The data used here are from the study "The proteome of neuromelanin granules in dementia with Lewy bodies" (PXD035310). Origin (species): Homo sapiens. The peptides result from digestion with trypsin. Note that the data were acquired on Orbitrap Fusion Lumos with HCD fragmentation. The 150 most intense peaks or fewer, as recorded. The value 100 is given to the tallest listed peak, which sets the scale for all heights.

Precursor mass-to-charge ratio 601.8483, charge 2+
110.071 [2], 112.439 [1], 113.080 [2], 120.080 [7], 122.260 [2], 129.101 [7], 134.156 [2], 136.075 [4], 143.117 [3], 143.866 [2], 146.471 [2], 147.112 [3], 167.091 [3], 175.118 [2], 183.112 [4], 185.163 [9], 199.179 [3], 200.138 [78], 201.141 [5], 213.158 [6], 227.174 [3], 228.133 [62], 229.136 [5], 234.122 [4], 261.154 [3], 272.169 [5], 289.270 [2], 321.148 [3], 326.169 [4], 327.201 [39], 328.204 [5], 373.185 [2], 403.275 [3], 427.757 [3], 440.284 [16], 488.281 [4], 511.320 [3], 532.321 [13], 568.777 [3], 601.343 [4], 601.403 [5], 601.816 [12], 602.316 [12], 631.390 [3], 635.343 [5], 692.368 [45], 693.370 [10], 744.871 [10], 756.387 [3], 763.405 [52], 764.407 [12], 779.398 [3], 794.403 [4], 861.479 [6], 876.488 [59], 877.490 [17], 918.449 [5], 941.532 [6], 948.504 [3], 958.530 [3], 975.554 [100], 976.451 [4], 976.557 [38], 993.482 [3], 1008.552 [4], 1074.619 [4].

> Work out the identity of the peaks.
120.080 -> imm. F; 129.101 -> y1-H2O; 147.112 -> y1; 185.163 -> int(VL-CO); 200.138 -> a2; 201.141 -> a2 13C; 213.158 -> int(VL); 228.133 -> b2; 229.136 -> b2 13C; 261.154 -> y2; 327.201 -> b3; 328.204 -> b3 13C; 440.284 -> b4; 488.281 -> y5; 511.320 -> b5; 635.343 -> y6; 692.368 -> y7; 693.370 -> y7 13C; 763.405 -> y8; 764.407 -> y8 13C; 876.488 -> y9; 877.490 -> y9 13C; 958.530 -> y10-NH3; 975.554 -> y10; 976.557 -> y10 13C; 1074.619 -> y11

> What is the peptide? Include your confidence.
(+57.02)-AVVLAGFGGLNK
Confidence in the match: 0.85

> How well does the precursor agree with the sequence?
The m/z should be 601.8482 in theory, so the error is +0.1 ppm.

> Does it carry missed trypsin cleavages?
It has none.

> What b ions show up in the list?
b2, b3, b4 and b5.

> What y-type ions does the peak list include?
y1, y2, y5, y6, y7, y8, y9, y10 and y11.